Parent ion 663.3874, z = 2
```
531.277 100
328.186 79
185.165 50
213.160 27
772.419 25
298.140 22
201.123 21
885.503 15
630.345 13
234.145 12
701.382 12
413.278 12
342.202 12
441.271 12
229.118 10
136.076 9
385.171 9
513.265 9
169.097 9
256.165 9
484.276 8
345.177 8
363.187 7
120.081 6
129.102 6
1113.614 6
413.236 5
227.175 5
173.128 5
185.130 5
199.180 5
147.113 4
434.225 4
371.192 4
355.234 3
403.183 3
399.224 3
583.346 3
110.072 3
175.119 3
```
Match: LVDIIAAVPAESK
Reliability: 0.99
Modifications: none
Formula: C60H104N14O19
Precursor mass error: +0.0 ppm
Explained intensity: 91%
Cleavages seen: 11 of 12
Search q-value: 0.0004
Observed mass: 1324.760 Da
Order taken from the database: L1-V2
Interpreted peaks:
- 531.277: y_5+
- 328.186: b_3+
- 185.165: a_2+
- 213.160: b_2+
- 772.419: y_8+
- 298.140: internal-PAE
- 201.123: internal-DI-CO
- 885.503: y_9+
- 630.345: y_6+
- 234.145: y_2+
- 701.382: y_7+
- 413.278: a_4+
- 342.202: internal-DII
- 441.271: b_4+
- 229.118: internal-DI
- 385.171: internal-PAES
- 513.265: y_5-H2O+
- 169.097: internal-PA
- 256.165: internal-IAA
- 345.177: y_3-H2O+
- 363.187: y_3+
- 129.102: y_1-H2O+
- 1113.614: y_11+
- 413.236: internal-DIIA
- 227.175: internal-II
- 185.130: internal-IA
- 199.180: internal-II-CO
- 147.113: y_1+
- 434.225: y_4+
- 355.234: internal-IAAV

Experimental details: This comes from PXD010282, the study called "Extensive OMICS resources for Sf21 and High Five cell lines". The study covers Spodoptera frugiperda and Trichoplusia ni. Experimental condition: strain: Sf21; material: cells; extract: tryptic peptides, high pH reversed-phase prefractionated; method: MaxQuant Andromeda peak list, HCD FTMS. Enzyme used for proteolysis: trypsin. The software merged each recognised isotope cluster into one peak at charge 1.